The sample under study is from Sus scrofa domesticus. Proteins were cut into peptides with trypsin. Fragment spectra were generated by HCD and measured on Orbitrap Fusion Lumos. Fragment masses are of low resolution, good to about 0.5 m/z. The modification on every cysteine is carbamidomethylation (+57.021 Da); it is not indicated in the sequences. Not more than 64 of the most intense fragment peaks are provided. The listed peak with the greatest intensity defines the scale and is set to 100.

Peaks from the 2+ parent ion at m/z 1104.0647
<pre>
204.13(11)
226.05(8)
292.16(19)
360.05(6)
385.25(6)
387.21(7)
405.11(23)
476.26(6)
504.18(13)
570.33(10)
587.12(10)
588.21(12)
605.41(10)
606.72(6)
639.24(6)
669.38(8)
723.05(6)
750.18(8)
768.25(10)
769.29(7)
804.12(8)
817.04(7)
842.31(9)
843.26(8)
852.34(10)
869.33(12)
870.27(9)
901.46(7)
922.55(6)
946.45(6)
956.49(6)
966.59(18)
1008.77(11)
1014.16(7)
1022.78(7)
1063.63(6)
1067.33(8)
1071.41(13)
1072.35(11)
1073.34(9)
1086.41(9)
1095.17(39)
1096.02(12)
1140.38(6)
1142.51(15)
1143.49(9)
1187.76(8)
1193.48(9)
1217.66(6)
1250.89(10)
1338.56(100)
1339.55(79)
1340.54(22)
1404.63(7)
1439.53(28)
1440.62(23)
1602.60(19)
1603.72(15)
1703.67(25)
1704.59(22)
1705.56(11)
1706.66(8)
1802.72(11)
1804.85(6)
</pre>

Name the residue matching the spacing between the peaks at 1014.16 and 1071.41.
It works out to 57.25, which fits glycine (G) (residue mass 57.02).

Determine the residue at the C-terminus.
Residue: arginine (R).

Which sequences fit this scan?
QYLVTYTPVAGGDTQEVTVR(+10)
Estimated probability: 98%
Alternative assignments: none in contention

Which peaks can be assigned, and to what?
y3 (385.25), y7 (842.31), y9 (1014.16), y10 (1071.41), y11 (1142.51), y13 (1338.56), y14 (1439.53), y15 (1602.60), y16 (1703.67), y17 (1802.72), b2 (292.16), b3 (405.11), b4 (504.18), b5 (605.41), b6 (768.25), b7 (869.33), b8 (966.59), b11 (1193.48), b3-H2O (387.21), b5-H2O (587.12), b5-NH3 (588.21), b6-H2O (750.18), b17-H2O (1804.85), a4 (476.26), b7-NH3 or y16²⁺ (852.34), precursor-H2O²⁺ (1095.17), y10 isotope (1072.35), y11 isotope (1143.49), y13 isotope (1339.55), y14 isotope (1440.62), y15 isotope (1603.72), y16 isotope (1704.59)

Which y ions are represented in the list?
y3, y7, y9, y10, y11, y13, y14, y15, y16 and y17.

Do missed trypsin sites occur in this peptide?
No, none.

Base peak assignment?
For m/z 1338.56, the assignment is y13: the last 13 residues (PVAGGDTQEVTVR), charge 1+.

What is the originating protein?
Collagen alpha-1(XII) chain (COL12A1, A0A4X1UX90), residues 844 to 863; it is shared, with other genes numbering 3.